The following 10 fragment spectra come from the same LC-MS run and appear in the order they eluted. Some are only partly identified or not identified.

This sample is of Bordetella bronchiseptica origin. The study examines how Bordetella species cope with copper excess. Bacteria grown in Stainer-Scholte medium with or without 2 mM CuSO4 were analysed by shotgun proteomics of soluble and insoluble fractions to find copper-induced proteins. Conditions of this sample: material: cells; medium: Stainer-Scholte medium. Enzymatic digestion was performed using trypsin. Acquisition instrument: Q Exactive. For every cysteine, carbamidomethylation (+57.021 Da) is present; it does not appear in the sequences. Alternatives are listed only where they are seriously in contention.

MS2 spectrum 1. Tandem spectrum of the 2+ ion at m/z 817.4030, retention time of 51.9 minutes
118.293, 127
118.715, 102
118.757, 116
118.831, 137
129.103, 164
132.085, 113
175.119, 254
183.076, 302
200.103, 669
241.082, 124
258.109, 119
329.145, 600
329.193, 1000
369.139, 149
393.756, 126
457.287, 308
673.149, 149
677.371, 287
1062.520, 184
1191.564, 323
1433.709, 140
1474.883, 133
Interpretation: unknown
A peptide near this m/z would explain some peaks: AQEIEEQQGYKPGR (2+), giving 175.12 (y(1)) | 200.10 (b(2)) | 329.15 (b(3)) | 329.19 (y(3)) | 457.29 (y(4)) | 677.37 (y(6)) | 1433.71 (y(12))

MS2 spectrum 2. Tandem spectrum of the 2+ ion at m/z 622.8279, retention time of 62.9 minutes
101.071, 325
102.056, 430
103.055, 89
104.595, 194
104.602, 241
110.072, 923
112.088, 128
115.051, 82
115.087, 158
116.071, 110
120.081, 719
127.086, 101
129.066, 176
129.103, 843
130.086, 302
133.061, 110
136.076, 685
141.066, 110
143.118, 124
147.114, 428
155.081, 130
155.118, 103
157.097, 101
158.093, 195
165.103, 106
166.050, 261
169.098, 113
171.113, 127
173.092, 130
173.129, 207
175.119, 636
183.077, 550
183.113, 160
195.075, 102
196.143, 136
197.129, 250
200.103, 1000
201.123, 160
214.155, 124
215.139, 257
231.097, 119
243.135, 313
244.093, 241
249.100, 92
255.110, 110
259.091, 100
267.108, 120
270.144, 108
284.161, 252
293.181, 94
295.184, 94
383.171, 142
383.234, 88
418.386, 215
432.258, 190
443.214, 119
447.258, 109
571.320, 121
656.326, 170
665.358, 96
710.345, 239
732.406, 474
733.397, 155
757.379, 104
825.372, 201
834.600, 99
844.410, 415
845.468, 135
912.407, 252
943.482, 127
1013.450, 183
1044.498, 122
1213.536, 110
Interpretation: ISTVSTGGVHMR
Confidence: 90%
Monoisotopic mass: 1243.6343 Da; Explained intensity: 22%; Cleavages seen: 7 of 11; From protein: Cupin domain protein (L490_1250, A0ABR4R7Q9)
Peak labels: 110.07 (immonium H) | 112.09 (immonium R-NH3) | 158.09 (y(1)-NH3) | 173.13 (a(2)) | 175.12 (y(1)) | 183.11 (b(2)-H2O) | 201.12 (b(2)) | 284.16 (b(3)-H2O) | 443.21 (y(3)) | 656.33 (y(6)) | 757.38 (y(7)) | 844.41 (y(8)) | 943.48 (y(9))

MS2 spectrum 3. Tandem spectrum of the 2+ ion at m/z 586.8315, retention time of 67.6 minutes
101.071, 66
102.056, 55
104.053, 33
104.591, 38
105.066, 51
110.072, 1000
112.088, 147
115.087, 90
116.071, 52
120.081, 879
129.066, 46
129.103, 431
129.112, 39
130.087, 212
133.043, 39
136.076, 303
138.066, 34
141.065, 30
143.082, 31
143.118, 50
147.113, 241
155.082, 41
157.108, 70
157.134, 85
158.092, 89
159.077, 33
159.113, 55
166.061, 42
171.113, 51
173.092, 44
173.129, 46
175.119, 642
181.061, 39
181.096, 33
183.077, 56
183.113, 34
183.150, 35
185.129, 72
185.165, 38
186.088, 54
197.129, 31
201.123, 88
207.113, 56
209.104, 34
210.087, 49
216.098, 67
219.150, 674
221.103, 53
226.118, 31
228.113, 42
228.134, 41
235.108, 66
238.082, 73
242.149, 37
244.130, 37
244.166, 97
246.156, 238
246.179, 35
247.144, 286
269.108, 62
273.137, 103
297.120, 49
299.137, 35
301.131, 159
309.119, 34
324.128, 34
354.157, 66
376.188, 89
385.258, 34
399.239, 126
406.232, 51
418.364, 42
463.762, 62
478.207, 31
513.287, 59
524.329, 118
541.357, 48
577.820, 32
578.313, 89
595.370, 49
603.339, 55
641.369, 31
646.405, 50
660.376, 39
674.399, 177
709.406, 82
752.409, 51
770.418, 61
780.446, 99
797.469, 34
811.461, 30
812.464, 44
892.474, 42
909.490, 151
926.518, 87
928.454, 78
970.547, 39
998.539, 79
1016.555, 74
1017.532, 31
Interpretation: FVEANAPLRR
Confidence: 70%
Peak labels: 102.06 (immonium E) | 112.09 (immonium R-NH3) | 120.08 (immonium F) | 129.11 (immonium R) | 157.11 (y(1)-H2O) | 158.09 (y(1)-NH3) | 175.12 (y(1)) | 219.15 (a(2)) | 247.14 (b(2)) | 376.19 (b(3)) | 399.24 (y(7)^2+) | 463.76 (y(8)^2+) | 524.33 (y(4)-NH3) | 541.36 (y(4)) | 577.82 (parent-H2O^2+) | 578.31 (parent-NH3^2+) | 595.37 (y(5)-NH3) | 709.41 (y(6)-NH3) | 780.45 (y(7)-NH3) | 797.47 (y(7)) | 909.49 (y(8)-NH3) | 926.52 (y(8)) | 970.55 (a(9)) | 998.54 (b(9))

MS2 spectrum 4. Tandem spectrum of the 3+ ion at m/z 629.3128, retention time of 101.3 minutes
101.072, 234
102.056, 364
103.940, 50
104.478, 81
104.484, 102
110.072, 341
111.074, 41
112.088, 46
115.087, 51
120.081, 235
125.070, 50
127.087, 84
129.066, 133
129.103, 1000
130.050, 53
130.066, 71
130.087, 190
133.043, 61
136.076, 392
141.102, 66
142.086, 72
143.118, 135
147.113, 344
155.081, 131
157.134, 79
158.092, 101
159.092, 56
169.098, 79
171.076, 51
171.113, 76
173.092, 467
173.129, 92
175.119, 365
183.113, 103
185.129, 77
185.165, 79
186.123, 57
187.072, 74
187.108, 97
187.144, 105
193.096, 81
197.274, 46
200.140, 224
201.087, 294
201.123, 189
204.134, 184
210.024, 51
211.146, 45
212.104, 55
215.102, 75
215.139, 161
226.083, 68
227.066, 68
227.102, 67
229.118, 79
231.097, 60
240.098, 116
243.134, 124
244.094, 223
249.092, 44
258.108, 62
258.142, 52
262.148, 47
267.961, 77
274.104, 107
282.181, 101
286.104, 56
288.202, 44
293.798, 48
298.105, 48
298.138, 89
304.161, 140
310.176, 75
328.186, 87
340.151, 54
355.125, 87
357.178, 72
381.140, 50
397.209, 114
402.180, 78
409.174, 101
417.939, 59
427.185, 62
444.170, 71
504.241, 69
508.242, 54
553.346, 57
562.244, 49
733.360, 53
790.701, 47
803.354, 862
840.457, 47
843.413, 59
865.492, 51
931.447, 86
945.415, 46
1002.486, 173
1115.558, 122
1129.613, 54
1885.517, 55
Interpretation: not identified

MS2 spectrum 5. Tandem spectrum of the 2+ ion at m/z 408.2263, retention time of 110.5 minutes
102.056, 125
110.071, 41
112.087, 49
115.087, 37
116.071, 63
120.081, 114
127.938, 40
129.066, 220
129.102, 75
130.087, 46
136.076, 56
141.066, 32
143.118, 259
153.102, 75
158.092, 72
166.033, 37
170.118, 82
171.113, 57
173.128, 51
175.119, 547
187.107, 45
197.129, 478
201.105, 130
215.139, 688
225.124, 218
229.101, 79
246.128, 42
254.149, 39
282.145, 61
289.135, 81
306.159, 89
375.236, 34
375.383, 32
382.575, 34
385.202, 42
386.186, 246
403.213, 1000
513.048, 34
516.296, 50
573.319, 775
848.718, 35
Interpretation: EIGLPMR
Confidence: 95%
Monoisotopic mass: 814.4371 Da; Explained intensity: 72%; Cleavages seen: 5 of 6; From protein: S-formylglutathione hydrolase (fghA, A0ABR4RK75)
Peak labels: 102.06 (a(1)) | 112.09 (immonium R-NH3) | 143.12 (internal IG-CO) | 158.09 (y(1)-NH3) | 171.11 (internal IG) | 175.12 (y(1)) | 201.11 (internal PM-CO) | 215.14 (a(2)) | 225.12 (b(2)-H2O) | 229.10 (internal PM) | 282.15 (b(3)-H2O) | 289.14 (y(2)-NH3) | 306.16 (y(2)) | 385.20 (y(3)-H2O) | 386.19 (y(3)-NH3) | 403.21 (y(3)) | 516.30 (y(4)) | 573.32 (y(5))

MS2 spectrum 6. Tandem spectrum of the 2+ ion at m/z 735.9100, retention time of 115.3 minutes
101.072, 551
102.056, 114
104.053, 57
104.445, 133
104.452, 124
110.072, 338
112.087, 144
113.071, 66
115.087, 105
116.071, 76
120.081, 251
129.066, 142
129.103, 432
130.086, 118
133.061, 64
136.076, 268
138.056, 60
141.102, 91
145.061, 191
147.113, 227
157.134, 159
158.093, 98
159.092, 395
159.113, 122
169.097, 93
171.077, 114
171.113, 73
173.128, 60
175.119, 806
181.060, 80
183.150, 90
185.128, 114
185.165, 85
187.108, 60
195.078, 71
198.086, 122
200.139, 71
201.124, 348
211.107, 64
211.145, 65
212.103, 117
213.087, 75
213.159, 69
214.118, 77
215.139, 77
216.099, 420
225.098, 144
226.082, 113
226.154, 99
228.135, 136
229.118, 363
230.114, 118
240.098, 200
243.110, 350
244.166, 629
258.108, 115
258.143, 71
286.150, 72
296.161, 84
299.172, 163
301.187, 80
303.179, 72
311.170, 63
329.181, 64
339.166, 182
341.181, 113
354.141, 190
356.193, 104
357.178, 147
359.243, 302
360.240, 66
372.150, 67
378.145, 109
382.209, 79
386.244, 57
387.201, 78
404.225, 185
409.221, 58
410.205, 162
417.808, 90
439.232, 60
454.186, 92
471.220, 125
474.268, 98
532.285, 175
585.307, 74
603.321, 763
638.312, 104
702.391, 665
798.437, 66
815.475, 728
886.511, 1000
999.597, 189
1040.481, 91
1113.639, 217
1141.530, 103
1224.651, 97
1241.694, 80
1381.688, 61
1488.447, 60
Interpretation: VEQNLALVAQTQR at M+1
Confidence: 90%
Monoisotopic mass: 1468.7998 Da; Explained intensity: 46%; Cleavages seen: 11 of 12
Peak labels: 101.07 (immonium Q) | 102.06 (immonium E) | 112.09 (immonium R-NH3) | 158.09 (y(1)-NH3) | 175.12 (y(1)) | 201.12 (a(2)) | 211.11 (b(2)-H2O) | 229.12 (b(2)) | 286.15 (y(2)-NH3) | 299.17 (internal NLA) | 303.18 (y(2)) | 329.18 (a(3)) | 339.17 (b(3)-H2O) | 354.14 (internal EQN-H2O) | 356.19 (internal QNL) | 357.18 (b(3)) | 372.15 (internal EQN) | 387.20 (y(3)-NH3) | 404.23 (y(3)) | 471.22 (b(4)) | 532.29 (y(4)) | 585.31 (y(5)-H2O) | 603.32 (y(5)) | 638.31 (b(6)-NH3) | 702.39 (y(6)) | 815.48 (y(7)) | 886.51 (y(8)) | 999.60 (y(9)) | 1113.64 (y(10)) | 1241.69 (y(11))

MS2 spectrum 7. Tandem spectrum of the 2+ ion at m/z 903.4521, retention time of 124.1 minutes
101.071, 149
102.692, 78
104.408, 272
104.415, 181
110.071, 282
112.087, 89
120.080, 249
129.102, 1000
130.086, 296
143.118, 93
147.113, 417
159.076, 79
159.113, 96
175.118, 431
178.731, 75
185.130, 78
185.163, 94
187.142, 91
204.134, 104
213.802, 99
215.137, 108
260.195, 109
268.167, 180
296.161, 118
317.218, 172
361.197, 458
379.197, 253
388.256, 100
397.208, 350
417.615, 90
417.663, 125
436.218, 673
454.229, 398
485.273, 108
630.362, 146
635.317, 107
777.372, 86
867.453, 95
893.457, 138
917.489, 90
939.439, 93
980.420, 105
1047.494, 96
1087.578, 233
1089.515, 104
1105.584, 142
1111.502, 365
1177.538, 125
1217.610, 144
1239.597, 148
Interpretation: not identified

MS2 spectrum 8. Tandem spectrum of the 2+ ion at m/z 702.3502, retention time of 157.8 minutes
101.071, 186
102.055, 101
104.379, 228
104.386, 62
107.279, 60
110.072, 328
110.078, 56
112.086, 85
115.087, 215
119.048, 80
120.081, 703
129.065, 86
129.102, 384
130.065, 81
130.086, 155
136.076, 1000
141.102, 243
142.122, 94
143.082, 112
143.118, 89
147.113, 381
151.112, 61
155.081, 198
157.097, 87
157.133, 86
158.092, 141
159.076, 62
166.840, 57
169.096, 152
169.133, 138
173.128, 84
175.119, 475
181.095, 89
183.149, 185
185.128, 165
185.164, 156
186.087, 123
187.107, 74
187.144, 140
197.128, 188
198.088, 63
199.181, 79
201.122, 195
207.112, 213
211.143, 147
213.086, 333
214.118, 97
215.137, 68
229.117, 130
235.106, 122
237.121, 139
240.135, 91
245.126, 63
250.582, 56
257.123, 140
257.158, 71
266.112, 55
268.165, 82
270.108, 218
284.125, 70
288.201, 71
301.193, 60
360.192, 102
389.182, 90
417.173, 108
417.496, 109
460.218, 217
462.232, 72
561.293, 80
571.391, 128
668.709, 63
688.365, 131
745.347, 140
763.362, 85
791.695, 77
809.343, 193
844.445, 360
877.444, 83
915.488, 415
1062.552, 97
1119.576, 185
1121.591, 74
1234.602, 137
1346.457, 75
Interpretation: none found
A peptide near this m/z would explain some peaks: APDGFAGVEEAALR (2+), giving 169.10 (b(2)) | 175.12 (y(1)) | 284.13 (b(3)) | 288.20 (y(2)) | 688.37 (y(6)) | 915.49 (y(9)) | 1062.55 (y(10)) | 1119.58 (y(11)) | 1234.60 (y(12))

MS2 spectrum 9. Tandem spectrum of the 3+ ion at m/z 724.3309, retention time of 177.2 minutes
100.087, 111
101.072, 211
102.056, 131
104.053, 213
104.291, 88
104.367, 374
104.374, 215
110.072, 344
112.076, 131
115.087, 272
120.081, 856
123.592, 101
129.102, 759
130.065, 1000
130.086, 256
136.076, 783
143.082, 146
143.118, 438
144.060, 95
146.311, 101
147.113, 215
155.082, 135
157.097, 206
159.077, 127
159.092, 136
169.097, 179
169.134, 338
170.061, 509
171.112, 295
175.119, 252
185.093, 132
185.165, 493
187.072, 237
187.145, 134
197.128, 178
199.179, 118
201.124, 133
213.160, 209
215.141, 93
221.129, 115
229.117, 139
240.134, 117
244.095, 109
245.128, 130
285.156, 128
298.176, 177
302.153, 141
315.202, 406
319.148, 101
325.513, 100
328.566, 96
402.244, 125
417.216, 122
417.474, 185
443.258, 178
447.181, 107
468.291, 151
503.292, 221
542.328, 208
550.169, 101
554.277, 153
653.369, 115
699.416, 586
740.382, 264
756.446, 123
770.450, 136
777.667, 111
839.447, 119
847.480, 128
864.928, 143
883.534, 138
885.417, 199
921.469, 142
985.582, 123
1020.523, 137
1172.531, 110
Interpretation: unknown

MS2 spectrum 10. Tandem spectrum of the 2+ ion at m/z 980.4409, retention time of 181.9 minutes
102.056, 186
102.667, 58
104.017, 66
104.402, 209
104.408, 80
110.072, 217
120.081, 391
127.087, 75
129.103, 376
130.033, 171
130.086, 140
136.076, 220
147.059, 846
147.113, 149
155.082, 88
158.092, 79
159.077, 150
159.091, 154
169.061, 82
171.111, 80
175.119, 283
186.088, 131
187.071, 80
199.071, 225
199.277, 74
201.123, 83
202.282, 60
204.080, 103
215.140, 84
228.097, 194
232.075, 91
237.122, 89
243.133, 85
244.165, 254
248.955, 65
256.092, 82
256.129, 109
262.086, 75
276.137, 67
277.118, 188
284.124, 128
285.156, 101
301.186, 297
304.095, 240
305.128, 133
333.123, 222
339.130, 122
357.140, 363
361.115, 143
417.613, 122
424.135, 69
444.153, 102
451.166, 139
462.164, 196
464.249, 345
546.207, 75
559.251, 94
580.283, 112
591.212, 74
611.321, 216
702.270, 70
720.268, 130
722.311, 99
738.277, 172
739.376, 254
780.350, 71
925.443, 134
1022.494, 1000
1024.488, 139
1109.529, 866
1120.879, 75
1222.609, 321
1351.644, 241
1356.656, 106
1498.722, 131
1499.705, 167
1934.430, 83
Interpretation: unassigned